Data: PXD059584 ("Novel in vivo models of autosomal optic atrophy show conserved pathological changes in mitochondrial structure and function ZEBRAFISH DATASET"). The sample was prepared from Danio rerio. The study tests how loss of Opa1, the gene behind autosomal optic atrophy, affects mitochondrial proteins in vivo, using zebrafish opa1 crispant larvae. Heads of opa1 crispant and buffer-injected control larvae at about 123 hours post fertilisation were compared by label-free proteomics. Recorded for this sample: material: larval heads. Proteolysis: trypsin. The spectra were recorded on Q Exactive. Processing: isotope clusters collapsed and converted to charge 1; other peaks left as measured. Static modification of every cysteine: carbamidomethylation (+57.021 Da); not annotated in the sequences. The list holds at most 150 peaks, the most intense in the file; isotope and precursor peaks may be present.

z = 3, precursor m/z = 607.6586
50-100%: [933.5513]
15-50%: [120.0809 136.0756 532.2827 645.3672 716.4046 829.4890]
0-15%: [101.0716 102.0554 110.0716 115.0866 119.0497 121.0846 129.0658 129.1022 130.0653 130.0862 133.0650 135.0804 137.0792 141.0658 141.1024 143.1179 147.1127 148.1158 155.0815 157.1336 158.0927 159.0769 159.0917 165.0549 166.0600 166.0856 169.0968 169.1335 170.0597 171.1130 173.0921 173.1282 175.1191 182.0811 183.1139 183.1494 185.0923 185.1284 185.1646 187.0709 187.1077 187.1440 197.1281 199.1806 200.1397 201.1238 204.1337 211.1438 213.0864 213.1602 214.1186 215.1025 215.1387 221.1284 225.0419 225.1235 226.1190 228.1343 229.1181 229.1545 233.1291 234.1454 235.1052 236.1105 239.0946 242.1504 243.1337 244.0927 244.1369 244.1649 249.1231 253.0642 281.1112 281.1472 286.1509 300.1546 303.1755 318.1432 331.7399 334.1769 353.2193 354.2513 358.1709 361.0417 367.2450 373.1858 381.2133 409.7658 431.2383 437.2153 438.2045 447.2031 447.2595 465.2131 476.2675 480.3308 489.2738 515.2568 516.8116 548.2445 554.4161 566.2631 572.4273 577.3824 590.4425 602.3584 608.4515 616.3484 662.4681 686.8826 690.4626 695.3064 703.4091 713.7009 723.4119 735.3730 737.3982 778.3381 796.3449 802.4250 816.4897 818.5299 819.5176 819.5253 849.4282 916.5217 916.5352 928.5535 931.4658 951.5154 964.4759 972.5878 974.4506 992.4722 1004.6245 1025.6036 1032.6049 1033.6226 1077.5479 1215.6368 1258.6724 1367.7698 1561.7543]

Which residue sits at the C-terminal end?
Residue: arginine (R).

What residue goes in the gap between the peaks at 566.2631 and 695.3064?
Difference 129.0433, in line with glutamate (E) (residue mass 129.0426).

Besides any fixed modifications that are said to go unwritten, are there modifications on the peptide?
No, none.

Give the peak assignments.
101.0716 (imm Q), 102.0554 (imm E), 120.0809 (imm F), 121.0846 (imm F isotope), 136.0756 (imm Y), 137.0792 (imm Y isotope), 158.0927 (y1-NH3), 175.1191 (y1), 233.1291 (a2), 286.1509 (y2-NH3), 303.1755 (y2), 318.1432 (b3), 358.1709 (internal TQQ), 431.2383 (y3), 437.2153 (a4), 447.2031 (b4-H2O), 465.2131 (b4), 515.2568 (y4-NH3), 532.2827 (y4), 548.2445 (b5-H2O), 566.2631 (b5), 645.3672 (y5), 695.3064 (b6), 716.4046 (y6), 778.3381 (b7-H2O), 796.3449 (b7), 829.4890 (y7), 928.5535 (y8), 964.4759 (a9), 992.4722 (b9), 1025.6036 (y9)

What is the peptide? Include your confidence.
1. PYGFTETPVIAITQQR	99%

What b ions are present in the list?
b3, b4, b5, b6, b7 and b9.

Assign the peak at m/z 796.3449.
At m/z 796.3449: b7, corresponding to the first 7 residues (PYGFTET), charge 1+.